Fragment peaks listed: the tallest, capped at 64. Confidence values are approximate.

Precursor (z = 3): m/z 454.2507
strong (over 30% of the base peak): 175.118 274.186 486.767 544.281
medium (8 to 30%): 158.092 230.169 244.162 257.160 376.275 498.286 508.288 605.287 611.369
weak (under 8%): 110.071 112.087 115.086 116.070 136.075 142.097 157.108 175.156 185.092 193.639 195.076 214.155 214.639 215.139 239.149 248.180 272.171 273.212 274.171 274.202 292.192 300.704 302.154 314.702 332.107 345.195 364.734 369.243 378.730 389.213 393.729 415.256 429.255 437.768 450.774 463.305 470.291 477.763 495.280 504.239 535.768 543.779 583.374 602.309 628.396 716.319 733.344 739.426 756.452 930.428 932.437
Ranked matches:
1. (+229.16)-RELQTDDVR | 99%
Elemental formula: C53[13C]4H98N17[15N]O20; Theoretical neutral mass: 1359.7309 Da; Precursor error: -0.5 ppm; Share of listed intensity explained: 74%; Backbone bonds with an ion: 7 of 8; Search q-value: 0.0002; Protein match: Uncharacterized protein (CHLRE_10g430700v5, A0A2K3D9U8); Protein positions: 39-47; Order not fixed by the main ion series: E2-L3
Interpreted peaks: 112.087 is immonium R-NH3; 157.108 is y1-H2O; 158.092 is y1-NH3; 175.118 is y1; 193.639 is b1^2; 230.169 is cleaved tag; 257.160 is y2-NH3; 274.186 is y2; 314.702 is b3^2; 332.107 is internal-TDD; 378.730 is b4^2; 389.213 is y3; 429.255 is b5^2; 477.763 is b6-H2O^2; 486.767 is b6^2; 498.286 is b2-NH3; 504.239 is y4; 535.768 is b7-NH3^2; 544.281 is b7^2; 605.287 is y5; 611.369 is b3-NH3; 628.396 is b3; 716.319 is y6-NH3; 733.344 is y6; 739.426 is b4-NH3; 756.452 is b4

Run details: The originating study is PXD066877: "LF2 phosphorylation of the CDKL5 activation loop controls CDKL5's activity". Organism: Chlamydomonas reinhardtii. Sample conditions: method: TMT 6-plex, Q Exactive Plus. Protease for the digest: trypsin. Fragmented using HCD.